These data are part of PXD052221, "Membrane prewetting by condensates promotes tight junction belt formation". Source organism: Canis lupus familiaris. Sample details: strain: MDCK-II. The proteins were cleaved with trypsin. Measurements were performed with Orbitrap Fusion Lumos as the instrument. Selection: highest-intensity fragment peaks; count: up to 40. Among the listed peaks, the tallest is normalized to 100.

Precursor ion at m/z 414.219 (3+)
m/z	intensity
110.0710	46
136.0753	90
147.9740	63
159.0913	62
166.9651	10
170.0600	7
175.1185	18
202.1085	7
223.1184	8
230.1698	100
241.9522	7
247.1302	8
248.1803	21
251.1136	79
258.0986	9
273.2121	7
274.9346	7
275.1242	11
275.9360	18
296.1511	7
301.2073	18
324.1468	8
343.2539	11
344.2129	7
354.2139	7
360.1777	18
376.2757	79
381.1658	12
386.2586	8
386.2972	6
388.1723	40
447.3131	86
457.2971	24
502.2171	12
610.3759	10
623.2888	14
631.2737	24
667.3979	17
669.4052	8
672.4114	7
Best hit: [Acetyl]-AHHWGYAK[TMT6plex], 99%
Molecular formula: C56[13C]4H82N15[15N]O13; Monoisotopic mass: 1239.6352 Da; Cleavages seen: 6 of 7; Taxon: Canis lupus
Peaks accounted for: 376.2757 -> y1 | 447.3131 -> y2 | 610.3759 -> y3 | 667.3979 -> y4 | 251.1136 -> b2 | 388.1723 -> b3 | 631.2737 -> b5 | 223.1184 -> a2 | 360.1777 -> a3 | 247.1302 -> internal HH-CO | 275.1242 -> internal HH | 296.1511 -> internal HW-CO | 324.1468 -> internal HW | 381.1658 -> internal HWG | 110.0710 -> immonium H | 136.0753 -> immonium Y | 159.0913 -> immonium W | 230.1698 -> tag ion